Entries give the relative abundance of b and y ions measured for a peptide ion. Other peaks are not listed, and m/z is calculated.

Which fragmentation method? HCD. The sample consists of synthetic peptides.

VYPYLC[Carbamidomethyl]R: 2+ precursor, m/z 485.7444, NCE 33
175.119 8 y1
263.139 5 b2
306.152 1 y4 2+
335.150 5 y2
354.679 36 y5 2+
436.210 1 y6 2+
448.234 32 y3
611.297 48 y4
708.350 100 y5
871.413 2 y6

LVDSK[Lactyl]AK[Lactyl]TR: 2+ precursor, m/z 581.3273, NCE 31
175.119 64 y1
213.160 30 b2
276.167 13 y2
308.171 1 b5 2+
328.187 7 b3
374.222 8 y5 2+
415.219 2 b4
417.738 8 y6 2+
475.251 4 y7 2+
476.283 15 y3
524.785 1 y8 2+
547.320 35 y4
615.335 1 b5
747.436 11 y5
834.468 25 y6
949.495 100 y7
1048.563 10 y8

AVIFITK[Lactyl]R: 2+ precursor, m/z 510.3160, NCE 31
171.113 58 b2
175.119 13 y1
284.197 22 b3
295.187 2 y4 2+
368.721 2 y5 2+
375.235 6 y2
425.263 4 y6 2+
431.265 5 b4
476.283 39 y3
589.367 69 y4
736.435 100 y5
849.519 49 y6
948.588 1 y7

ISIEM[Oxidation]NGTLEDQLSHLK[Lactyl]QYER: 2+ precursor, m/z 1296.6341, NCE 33
175.119 100 y1
201.123 53 b2
467.225 21 y3
595.283 30 y4
795.400 43 y5
908.484 24 y6
1132.575 24 y8
1209.578 22 b20 2+

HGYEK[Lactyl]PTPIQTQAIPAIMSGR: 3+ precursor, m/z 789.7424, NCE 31
175.119 15 y1
195.088 4 b2
232.140 1 y2
319.172 3 y3
344.158 5 b5 2+
366.197 16 y7 2+
422.739 1 y8 2+
443.209 4 b7 2+
450.213 6 y4
487.194 5 b4
491.735 7 b8 2+
548.277 4 b9 2+
563.297 7 y5
612.306 1 b10 2+
634.334 4 y6
636.840 1 y12 2+
662.830 6 b11 2+
687.310 25 b5
726.859 2 b12 2+
731.387 100 y7
741.909 3 y14 2+
762.378 15 b13 2+
784.362 1 b6
792.432 1 y15 2+
818.920 1 b14 2+
844.471 15 y8
885.410 33 b7
915.508 20 y9
1043.567 15 y10
1068.543 1 b19 2+
1095.547 18 b9
1144.614 10 y11
1223.605 6 b10
1272.673 10 y12
1324.653 1 b11
1385.757 1 y13
1452.712 1 b12
1482.810 1 y14
1523.749 5 b13
1636.833 1 b14
1733.886 1 b15

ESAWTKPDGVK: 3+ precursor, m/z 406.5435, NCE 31
147.113 81 y1
152.105 1 y3 2+
217.082 4 b2
246.181 3 y2
303.203 21 y3
372.716 51 y7 2+
418.230 4 y4
458.214 1 b8 2+
465.756 47 y8 2+
501.274 14 y9 2+
515.282 100 y5
544.790 1 y10 2+
643.377 13 y6
744.425 21 y7
930.504 1 y8
1001.541 1 y9

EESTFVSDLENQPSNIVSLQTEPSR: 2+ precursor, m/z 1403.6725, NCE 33
175.119 17 y1
359.204 54 y3
594.241 17 b5
717.353 26 y6
830.437 19 y7
917.469 57 y8
1016.537 36 y9
1427.749 100 y13
1555.807 20 y14
1669.850 26 y15